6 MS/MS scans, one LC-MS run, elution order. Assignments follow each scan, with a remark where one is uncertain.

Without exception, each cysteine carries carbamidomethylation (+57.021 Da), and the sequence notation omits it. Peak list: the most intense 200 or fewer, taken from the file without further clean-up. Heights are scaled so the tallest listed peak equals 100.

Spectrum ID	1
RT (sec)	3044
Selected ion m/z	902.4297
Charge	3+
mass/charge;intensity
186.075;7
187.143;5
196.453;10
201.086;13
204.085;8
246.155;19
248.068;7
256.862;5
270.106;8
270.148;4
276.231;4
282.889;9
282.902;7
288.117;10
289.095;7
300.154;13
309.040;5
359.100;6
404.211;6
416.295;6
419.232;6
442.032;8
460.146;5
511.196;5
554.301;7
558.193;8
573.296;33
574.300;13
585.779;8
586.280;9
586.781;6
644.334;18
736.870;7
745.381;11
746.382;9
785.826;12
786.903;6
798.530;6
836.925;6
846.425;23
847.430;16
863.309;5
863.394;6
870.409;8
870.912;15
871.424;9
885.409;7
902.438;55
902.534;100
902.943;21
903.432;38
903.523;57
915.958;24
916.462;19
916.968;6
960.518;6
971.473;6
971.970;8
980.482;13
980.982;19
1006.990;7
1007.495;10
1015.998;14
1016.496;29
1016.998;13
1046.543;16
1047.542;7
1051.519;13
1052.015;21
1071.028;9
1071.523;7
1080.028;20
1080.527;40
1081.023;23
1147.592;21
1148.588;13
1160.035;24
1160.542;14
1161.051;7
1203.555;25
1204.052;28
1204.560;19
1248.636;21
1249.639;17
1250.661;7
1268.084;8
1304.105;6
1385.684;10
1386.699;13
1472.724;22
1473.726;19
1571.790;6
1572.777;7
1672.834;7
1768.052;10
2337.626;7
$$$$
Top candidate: VAESCGAAESATVSHTTSITTAPTEAR (prob. 99%)
Peak annotations:
  201.09 int AE
  246.16 y2
  248.07 int SC
  270.11 int AES-H2O
  288.12 int AES
  289.10 int CGA
  300.15 b3
  573.30 y5
  574.30 y5 isotope
  644.33 y6
  736.87 y14++
  745.38 y7
  746.38 y7 isotope
  836.93 y16++
  846.43 y8
  847.43 y8 isotope
  915.96 y18++
  916.46 y18++ isotope
  916.97 y18++ 2nd isotope
  971.47 y19-H2O++
  971.97 y19-H2O++ isotope
  980.48 y19++
  980.98 y19++ isotope
  1006.99 y20-H2O++
  1007.50 y20-NH3++
  1016.00 y20++
  1016.50 y20++ isotope
  1017.00 y20++ 2nd isotope
  1046.54 y10
  1047.54 y10 isotope
  1051.52 y21++
  1052.02 y21++ isotope
  1071.03 y22-H2O++
  1071.52 y22-H2O++ isotope
  1080.03 y22++
  1080.53 y22++ isotope
  1081.02 y22++ 2nd isotope
  1147.59 y11
  1148.59 y11 isotope
  1160.04 y23++
  1160.54 y23++ isotope
  1161.05 y23++ 2nd isotope
  1203.56 y24++
  1204.05 y24++ isotope
  1204.56 y24++ 2nd isotope
  1248.64 y12
  1249.64 y12 isotope
  1268.08 y25++
  1385.68 y13
  1386.70 y13 isotope
  1472.72 y14
  1473.73 y14 isotope
  1571.79 y15
  1672.83 y16

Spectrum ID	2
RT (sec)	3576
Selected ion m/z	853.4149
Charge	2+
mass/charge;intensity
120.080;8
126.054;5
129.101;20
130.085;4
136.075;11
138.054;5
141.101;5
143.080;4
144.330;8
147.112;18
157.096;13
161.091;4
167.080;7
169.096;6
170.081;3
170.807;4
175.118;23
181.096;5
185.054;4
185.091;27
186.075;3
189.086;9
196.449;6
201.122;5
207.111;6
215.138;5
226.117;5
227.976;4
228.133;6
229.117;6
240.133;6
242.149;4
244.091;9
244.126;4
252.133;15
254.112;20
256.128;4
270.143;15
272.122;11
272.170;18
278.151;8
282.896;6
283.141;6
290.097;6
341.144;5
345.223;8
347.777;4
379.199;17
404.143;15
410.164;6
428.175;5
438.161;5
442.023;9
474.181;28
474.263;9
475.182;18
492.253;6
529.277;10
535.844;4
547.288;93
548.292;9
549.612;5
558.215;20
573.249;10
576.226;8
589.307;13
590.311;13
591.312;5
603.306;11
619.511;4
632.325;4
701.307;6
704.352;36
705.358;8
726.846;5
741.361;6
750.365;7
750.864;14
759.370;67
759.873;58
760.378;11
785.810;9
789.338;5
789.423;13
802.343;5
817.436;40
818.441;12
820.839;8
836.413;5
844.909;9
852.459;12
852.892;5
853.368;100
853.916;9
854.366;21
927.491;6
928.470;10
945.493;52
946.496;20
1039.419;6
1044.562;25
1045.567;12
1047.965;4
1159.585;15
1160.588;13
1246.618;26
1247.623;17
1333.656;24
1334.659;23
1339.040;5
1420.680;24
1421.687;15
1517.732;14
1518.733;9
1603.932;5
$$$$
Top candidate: STPSSSDVQLTEEAVR (prob. 99%)
Peak annotations:
  161.09 a2
  175.12 y1
  189.09 b2
  254.11 int PSS-H2O
  272.12 int PSS
  290.10 int SSD
  345.22 y3
  474.18 int PSSSD
  474.26 y4
  475.18 int PSSSD isotope
  573.25 int PSSSDV
  603.31 y5
  704.35 y6
  705.36 y6 isotope
  750.37 y14-H2O++
  750.86 y14-NH3++
  759.37 y14++
  759.87 y14++ isotope
  760.38 y14++ 2nd isotope
  817.44 y7
  818.44 y7 isotope
  927.49 y8-H2O
  928.47 y8-NH3
  945.49 y8
  946.50 y8 isotope
  1044.56 y9
  1045.57 y9 isotope
  1159.59 y10
  1160.59 y10 isotope
  1246.62 y11
  1247.62 y11 isotope
  1333.66 y12
  1334.66 y12 isotope
  1420.68 y13
  1421.69 y13 isotope
  1517.73 y14
  1518.73 y14 isotope

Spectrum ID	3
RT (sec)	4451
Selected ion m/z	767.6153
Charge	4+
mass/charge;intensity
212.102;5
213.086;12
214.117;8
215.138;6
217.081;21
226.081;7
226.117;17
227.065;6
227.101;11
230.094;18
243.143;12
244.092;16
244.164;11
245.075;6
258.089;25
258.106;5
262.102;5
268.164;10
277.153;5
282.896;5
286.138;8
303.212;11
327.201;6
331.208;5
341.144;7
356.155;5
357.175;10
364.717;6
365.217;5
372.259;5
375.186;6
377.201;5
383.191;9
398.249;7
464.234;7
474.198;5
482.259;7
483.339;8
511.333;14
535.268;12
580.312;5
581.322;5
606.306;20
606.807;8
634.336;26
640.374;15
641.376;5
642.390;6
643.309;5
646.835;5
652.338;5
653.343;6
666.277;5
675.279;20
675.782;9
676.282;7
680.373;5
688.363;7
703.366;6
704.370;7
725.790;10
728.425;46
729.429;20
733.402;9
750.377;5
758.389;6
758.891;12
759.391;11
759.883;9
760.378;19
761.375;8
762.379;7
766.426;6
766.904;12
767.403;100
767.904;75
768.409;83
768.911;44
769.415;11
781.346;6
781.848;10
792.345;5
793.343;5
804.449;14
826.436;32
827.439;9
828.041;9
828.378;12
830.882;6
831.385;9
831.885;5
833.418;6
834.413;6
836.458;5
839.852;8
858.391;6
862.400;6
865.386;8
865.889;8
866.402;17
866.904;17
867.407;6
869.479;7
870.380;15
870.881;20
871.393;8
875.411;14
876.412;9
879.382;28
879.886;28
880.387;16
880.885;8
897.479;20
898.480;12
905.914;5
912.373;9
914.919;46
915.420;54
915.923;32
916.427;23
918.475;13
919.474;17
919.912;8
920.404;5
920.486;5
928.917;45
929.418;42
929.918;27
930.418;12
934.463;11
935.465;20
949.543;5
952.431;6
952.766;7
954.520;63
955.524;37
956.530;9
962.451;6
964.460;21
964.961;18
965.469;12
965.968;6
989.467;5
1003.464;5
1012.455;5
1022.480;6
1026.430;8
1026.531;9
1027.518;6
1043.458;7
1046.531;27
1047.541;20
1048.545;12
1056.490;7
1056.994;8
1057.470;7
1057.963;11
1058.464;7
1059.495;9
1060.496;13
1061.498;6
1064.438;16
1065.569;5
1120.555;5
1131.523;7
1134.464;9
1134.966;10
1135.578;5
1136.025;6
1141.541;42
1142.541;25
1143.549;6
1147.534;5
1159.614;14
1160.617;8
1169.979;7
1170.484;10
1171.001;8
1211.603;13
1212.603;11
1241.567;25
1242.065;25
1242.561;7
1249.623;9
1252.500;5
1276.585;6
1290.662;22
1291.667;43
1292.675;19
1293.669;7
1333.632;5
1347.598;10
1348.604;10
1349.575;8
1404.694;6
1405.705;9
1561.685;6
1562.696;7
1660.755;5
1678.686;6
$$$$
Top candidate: GPEVQERDDGREGSASSVPCPEPETLLR (prob. 60%)
Peak annotations:
  357.18 int EVQ
  364.72 y6++
  365.22 y6++ isotope
  383.19 b4
  606.31 y10++
  606.81 y10++ isotope
  646.84 y11-H2O++
  728.43 y6
  729.43 y6 isotope
  792.35 b15++
  870.38 b17-H2O++
  870.88 b17-H2O++ isotope
  879.38 b17++
  879.89 b17++ isotope
  880.39 b17++ 2nd isotope
  880.89 b17++ 3rd isotope
  919.91 b18-H2O++
  928.92 b18++
  929.42 b18++ isotope
  929.92 b18++ 2nd isotope
  930.42 b18++ 3rd isotope
  954.52 y8
  955.52 y8 isotope
  956.53 y8 2nd isotope
  1211.60 y10
  1212.60 y10 isotope
Probably co-isolated: SEGGASTPDSAPDRSHDADADLDAVVASTEK [z=4] - b2 217.08, y3 377.20, y4 464.23, y5 535.27, y6 634.34, y7 733.40, y9 919.47, y13 1333.63

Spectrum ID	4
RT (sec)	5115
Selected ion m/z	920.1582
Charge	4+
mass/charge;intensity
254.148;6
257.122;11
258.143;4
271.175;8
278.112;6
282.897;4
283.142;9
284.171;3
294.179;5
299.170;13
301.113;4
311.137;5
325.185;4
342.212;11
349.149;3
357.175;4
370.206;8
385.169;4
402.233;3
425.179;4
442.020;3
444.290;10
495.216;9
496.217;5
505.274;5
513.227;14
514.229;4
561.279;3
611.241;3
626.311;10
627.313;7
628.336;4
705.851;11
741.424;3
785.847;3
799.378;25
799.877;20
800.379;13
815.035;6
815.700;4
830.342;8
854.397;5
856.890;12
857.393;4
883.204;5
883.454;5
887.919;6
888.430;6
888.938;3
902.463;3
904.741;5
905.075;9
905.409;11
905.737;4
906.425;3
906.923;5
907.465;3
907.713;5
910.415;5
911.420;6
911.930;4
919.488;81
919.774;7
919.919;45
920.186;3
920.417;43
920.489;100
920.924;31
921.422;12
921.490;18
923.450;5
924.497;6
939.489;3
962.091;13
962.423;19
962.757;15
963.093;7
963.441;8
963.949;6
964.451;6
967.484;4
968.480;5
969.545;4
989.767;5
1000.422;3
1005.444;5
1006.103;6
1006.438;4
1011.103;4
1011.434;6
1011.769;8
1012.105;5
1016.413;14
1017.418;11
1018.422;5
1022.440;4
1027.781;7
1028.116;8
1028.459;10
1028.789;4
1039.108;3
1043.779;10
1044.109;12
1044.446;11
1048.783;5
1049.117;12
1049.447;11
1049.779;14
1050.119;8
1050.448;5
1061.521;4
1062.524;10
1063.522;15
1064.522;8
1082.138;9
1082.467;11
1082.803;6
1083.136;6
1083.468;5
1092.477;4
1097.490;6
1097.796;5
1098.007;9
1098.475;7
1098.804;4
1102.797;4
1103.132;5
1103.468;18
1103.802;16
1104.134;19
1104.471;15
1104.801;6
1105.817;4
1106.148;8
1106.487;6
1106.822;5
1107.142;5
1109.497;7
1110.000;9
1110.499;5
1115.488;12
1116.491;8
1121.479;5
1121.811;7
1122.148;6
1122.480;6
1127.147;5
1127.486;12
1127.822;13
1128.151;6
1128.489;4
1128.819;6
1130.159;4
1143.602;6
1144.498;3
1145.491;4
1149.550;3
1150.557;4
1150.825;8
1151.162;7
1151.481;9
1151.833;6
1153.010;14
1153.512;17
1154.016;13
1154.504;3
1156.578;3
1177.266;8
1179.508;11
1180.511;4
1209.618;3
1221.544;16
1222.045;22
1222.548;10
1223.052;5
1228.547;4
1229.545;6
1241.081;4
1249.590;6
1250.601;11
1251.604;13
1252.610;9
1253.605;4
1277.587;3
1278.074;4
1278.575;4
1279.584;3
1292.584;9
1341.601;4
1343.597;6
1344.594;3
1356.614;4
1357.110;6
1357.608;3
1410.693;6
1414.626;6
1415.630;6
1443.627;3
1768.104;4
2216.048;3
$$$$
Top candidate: GGIAAYNM[Oxidation]GDGNVHSYENVDGSTTGRDYSNDVVAR (prob. 98%)
Peak annotations:
  271.18 a4
  299.17 b4
  342.21 a5
  349.15 int AYN
  370.21 b5
  444.29 y4
  799.38 y15++
  799.88 y15++ isotope
  800.38 y15++ 2nd isotope
  856.89 y16++
  857.39 y16++ isotope
  904.74 y25+++
  905.08 y25+++ isotope
  905.41 y25+++ 2nd isotope
  905.74 y25+++ 3rd isotope
  906.43 y17++
  906.92 y17++ isotope
  923.45 y8
  962.09 y27+++
  962.42 y27+++ isotope
  962.76 y27+++ 2nd isotope
  963.09 y27+++ 3rd isotope
  963.44 y18++
  963.95 y18++ isotope
  964.45 y18++ 2nd isotope
  1011.10 y28+++
  1011.43 y28+++ isotope
  1011.77 y28+++ 2nd isotope
  1012.11 y28+++ 3rd isotope
  1049.12 y29+++
  1049.45 y29+++ isotope
  1049.78 y29+++ 2nd isotope
  1050.12 y29+++ 3rd isotope
  1103.47 y30+++
  1103.80 y30+++ isotope
  1104.13 y30+++ 2nd isotope
  1104.47 y30+++ 3rd isotope
  1109.50 y20++
  1110.00 y20++ isotope
  1110.50 y20++ 2nd isotope
  1127.15 y31+++
  1127.49 y31+++ isotope
  1127.82 y31+++ 2nd isotope
  1128.15 y31+++ 3rd isotope
  1144.50 y21-NH3++
  1150.83 y32+++
  1151.16 y32+++ isotope
  1153.01 y21++
  1153.51 y21++ isotope
  1154.02 y21++ 2nd isotope
  1221.54 y22++
  1222.05 y22++ isotope
  1222.55 y22++ 2nd isotope
  1223.05 y22++ 3rd isotope
  1251.60 y11
  1252.61 y11 isotope
  1253.61 y11 2nd isotope
  1356.61 y25++
  1357.11 y25++ isotope
  1357.61 y25++ 2nd isotope

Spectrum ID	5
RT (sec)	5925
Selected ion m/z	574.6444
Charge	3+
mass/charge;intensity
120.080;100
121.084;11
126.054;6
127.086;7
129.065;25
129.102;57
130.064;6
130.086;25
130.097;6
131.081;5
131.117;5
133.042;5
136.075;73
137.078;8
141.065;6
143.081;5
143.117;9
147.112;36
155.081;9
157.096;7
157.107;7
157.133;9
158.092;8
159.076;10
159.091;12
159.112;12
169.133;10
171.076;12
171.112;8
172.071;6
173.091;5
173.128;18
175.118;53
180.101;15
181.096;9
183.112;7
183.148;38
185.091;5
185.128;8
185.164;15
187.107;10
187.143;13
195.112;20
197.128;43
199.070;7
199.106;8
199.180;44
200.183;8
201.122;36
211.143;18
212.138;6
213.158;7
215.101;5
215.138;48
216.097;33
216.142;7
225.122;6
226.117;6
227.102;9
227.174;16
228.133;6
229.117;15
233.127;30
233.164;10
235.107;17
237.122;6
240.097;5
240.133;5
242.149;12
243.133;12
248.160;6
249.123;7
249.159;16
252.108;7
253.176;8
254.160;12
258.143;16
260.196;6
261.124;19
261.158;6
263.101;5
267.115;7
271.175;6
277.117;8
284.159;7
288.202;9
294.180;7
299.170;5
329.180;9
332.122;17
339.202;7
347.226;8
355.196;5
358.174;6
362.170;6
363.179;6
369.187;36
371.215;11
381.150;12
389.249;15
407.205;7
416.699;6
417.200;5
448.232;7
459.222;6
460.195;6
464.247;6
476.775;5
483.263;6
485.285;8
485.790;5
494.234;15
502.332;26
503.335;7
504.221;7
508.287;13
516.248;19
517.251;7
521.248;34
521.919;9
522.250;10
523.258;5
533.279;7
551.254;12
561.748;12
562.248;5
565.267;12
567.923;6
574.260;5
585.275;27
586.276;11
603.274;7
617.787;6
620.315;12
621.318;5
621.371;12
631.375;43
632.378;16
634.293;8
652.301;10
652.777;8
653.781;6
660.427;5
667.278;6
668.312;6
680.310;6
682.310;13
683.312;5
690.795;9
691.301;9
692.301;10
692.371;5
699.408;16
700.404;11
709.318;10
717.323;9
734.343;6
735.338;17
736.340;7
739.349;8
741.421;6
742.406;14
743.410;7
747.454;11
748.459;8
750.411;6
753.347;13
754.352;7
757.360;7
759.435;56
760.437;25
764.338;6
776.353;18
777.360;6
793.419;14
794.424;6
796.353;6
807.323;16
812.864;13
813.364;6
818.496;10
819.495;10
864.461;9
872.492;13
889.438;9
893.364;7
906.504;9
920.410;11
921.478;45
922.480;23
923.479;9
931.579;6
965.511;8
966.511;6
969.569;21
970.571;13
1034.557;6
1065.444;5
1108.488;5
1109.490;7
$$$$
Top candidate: GGHELGTTPLQELTLR (prob. 99%)
Peak annotations:
  157.11 y1-H2O
  158.09 y1-NH3
  175.12 y1
  252.11 b3
  271.18 y2-NH3
  288.20 y2
  371.22 y6-H2O++
  381.15 b4
  389.25 y3
  416.70 b9-H2O++
  417.20 b9-H2O++ isotope
  476.78 y8-NH3++
  485.29 y8++
  485.79 y8++ isotope
  494.23 b5
  502.33 y4
  503.34 y4 isotope
  523.26 a6
  551.25 b6
  631.38 y5
  632.38 y5 isotope
  634.29 b7-H2O
  652.30 b7
  735.34 b8-H2O
  736.34 b8-H2O isotope
  741.42 y6-H2O
  742.41 y6-NH3
  743.41 y6-NH3 isotope
  753.35 b8
  754.35 b8 isotope
  759.44 y6
  760.44 y6 isotope
  969.57 y8
  970.57 y8 isotope

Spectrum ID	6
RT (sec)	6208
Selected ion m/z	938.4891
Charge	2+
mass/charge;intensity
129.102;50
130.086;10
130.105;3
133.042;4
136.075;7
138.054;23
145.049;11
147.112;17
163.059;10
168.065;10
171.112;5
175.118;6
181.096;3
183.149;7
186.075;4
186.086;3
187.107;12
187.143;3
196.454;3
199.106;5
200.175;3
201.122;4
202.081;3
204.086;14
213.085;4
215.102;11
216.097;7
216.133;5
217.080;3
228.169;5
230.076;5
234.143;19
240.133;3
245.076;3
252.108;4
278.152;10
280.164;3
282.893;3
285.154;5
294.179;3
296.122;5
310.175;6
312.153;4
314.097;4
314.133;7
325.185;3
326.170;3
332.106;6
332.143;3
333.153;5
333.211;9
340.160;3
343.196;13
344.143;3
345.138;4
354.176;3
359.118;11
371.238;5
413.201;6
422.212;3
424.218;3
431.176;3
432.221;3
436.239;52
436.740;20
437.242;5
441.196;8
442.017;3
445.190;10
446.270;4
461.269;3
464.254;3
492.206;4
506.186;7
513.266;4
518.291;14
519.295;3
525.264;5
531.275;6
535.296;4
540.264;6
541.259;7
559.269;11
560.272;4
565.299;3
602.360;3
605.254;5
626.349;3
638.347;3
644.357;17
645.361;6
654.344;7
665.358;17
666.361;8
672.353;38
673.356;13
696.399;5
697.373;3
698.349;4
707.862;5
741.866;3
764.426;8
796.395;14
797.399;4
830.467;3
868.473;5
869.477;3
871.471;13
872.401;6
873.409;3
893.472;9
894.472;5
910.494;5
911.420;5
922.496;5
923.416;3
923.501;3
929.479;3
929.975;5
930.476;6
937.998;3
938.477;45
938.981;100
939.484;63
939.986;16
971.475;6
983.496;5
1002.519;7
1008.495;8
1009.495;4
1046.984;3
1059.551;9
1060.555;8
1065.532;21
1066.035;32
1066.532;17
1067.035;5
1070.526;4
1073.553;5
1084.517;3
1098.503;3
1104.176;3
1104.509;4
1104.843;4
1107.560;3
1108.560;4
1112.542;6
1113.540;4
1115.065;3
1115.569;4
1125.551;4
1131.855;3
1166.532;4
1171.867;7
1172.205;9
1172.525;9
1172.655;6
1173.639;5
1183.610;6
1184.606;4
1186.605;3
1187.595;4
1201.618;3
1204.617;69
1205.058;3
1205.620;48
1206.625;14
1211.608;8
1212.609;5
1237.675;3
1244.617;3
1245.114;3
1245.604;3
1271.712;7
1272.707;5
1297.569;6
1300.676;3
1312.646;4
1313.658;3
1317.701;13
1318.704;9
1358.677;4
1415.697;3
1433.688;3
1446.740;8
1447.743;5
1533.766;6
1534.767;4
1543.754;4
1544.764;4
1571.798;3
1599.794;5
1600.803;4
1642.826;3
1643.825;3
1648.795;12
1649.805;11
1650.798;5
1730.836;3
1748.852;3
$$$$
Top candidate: KVDSELPVDEVFGQVSK (prob. 99%)
Peak annotations:
  129.10 y1-H2O
  130.09 y1-NH3
  130.11 y1-H2O isotope
  147.11 y1
  200.18 a2
  216.13 y2-H2O
  228.17 b2
  234.14 y2
  285.15 int GQV
  312.15 int PVD
  314.10 int DSE-H2O
  325.19 b3-H2O
  326.17 b3-NH3
  332.11 int DSE
  333.15 int FGQ
  333.21 y3
  343.20 b3
  344.14 int VDE
  413.20 b4-NH3
  431.18 int VDSE
  432.22 int VFGQ
  441.20 int PVDE
  445.19 int DSEL
  461.27 y4
  518.29 y5
  519.30 y5 isotope
  531.28 a5
  540.26 int PVDEV
  541.26 b5-H2O
  559.27 b5
  560.27 b5 isotope
  644.36 a6
  645.36 a6 isotope
  654.34 b6-H2O
  665.36 y6
  666.36 y6 isotope
  672.35 b6
  673.36 b6 isotope
  764.43 y7
  868.47 b8
  869.48 b8 isotope
  893.47 y8
  894.47 y8 isotope
  929.48 prec-H2O++
  929.98 prec-NH3++
  930.48 prec-NH3++ isotope
  938.48 prec++
  938.98 prec++ isotope
  939.48 prec++ 2nd isotope
  939.99 prec++ 3rd isotope
  983.50 b9
  1008.50 y9
  1009.50 y9 isotope
  1107.56 y10
  1108.56 y10 isotope
  1112.54 b10
  1113.54 b10 isotope
  1183.61 a11
  1184.61 a11 isotope
  1186.61 y11-H2O
  1187.60 y11-NH3
  1204.62 y11
  1205.62 y11 isotope
  1206.63 y11 2nd isotope
  1211.61 b11
  1212.61 b11 isotope
  1300.68 y12-NH3
  1317.70 y12
  1318.70 y12 isotope
  1358.68 b12
  1415.70 b13
  1446.74 y13
  1447.74 y13 isotope
  1533.77 y14
  1534.77 y14 isotope
  1543.75 b14
  1544.76 b14 isotope
  1642.83 b15
  1643.83 b15 isotope
  1648.80 y15
  1649.81 y15 isotope
  1650.80 y15 2nd isotope
  1730.84 y16-NH3

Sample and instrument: Source species: Sparus aurata. Cleaved with trypsin. These spectra were measured on Q Exactive.